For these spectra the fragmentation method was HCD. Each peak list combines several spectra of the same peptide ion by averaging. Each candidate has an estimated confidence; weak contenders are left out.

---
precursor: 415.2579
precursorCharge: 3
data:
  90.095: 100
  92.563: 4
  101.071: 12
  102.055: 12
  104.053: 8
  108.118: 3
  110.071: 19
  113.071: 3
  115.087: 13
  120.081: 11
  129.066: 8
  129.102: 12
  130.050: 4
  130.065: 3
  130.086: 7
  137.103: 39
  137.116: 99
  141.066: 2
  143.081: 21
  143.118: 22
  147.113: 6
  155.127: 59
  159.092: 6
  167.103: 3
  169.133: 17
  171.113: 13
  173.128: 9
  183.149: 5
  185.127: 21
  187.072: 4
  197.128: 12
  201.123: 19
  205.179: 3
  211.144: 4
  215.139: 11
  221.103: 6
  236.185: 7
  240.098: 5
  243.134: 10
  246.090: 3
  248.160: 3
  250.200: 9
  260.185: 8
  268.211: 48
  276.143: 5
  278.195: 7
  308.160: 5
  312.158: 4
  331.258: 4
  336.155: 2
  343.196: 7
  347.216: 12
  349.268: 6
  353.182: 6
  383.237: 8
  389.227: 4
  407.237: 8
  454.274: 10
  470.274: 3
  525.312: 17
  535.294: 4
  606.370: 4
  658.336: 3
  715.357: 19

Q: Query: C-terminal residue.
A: K (lysine).

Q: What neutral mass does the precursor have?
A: Result 1242.752 Da; calc: (m/z − 1.00728) × 3.

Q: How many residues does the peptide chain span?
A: The peptide has 11 residues.

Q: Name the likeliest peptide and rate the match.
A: {"VK[+8.0142]LEQIAADIK[+8.0142]": "99%"}

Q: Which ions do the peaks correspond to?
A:
| m/z | ion |
|---|---|
| 101.071 | immonium Q |
| 102.055 | immonium E |
| 137.116 | y1-H2O |
| 155.127 | y1 |
| 236.185 | b2 |
| 250.200 | y2-H2O |
| 268.211 | y2 |
| 331.258 | b3-H2O |
| 349.268 | b3 |
| 383.237 | y3 |
| 454.274 | y4 |
| 525.312 | y5 |
| 606.370 | b5 |

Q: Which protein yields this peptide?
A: Chaperone SurA (surA, P0ABZ6), residues 305 to 315.

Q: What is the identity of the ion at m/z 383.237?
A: m/z 383.237 is identified as y3, representing the last 3 residues (DIK), charge 1+.

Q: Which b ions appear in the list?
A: b2, b3 and b5.